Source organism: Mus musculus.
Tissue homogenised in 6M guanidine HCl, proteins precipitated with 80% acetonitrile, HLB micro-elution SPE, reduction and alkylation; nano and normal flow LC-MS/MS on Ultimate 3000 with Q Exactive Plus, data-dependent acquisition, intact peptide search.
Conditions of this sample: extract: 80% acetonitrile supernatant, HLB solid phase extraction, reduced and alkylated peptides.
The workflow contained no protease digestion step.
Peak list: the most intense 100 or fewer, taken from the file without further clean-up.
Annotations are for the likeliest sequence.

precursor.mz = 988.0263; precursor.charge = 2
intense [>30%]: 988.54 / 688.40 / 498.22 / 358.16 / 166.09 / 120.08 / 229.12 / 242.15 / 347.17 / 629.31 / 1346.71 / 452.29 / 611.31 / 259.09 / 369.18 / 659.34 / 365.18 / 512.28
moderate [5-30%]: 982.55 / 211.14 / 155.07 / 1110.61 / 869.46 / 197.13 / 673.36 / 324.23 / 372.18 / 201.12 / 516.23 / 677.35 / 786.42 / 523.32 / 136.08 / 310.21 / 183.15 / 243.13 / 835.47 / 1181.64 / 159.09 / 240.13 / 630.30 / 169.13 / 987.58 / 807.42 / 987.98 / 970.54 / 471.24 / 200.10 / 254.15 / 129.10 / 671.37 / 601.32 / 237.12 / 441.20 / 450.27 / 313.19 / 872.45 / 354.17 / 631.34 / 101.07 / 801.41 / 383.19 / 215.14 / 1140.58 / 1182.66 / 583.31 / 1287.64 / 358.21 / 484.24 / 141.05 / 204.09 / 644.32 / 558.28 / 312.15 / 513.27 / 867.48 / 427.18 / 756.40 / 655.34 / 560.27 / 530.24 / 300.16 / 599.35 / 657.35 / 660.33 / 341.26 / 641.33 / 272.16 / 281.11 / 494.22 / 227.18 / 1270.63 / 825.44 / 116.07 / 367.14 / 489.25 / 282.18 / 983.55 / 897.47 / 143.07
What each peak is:
- 166.09: y1 +F
- 237.12: y2 +A
- 365.18: y3 +Q
- 688.40: y6 +PLL
- 835.47: y7 +F
- 1346.71: y12
- 229.12: b2 +VE
- 358.16: b3 +E
- 471.24: b4 +L
- 558.28: b5 +S
- 629.31: b6 +A
- 825.44: b8 +PV
- 1140.58: b11 +LSD
- 1287.64: b12 +F
- 347.17: y3-H2O
- 671.37: y6-NH3
- 611.31: b6-H2O
- 807.42: b8-H2O
- 201.12: a2
- 601.32: a6
- 254.15: int LSA-H2O
- 272.16: int LSA
- 310.21: int PVL
- 313.19: int LQA
- 324.23: int PLL
- 354.17: int EEL-H2O
- 358.21: int FPL
- 372.18: int EEL
- 452.29: int PLLQ
- 523.32: int PLLQA
- 659.34: int PVLSDF
- 101.07: Imm-Q
- 120.08: Imm-F
First choice: VEELSAPVLSDFPLLQAF
Posterior probability: 0.99
Modifications: none
Monoisotopic mass: 1974.0350 Da
Mass error: +1.5 ppm
Cleavages seen: 11 of 17
Source protein: Glutathione S-transferase A4 (Gsta4, P24472)
Residues: 167-184
Taxon: Mus musculus
Stretches of unproven order: V1-E2, P7-V8, L9-D11, P13-L15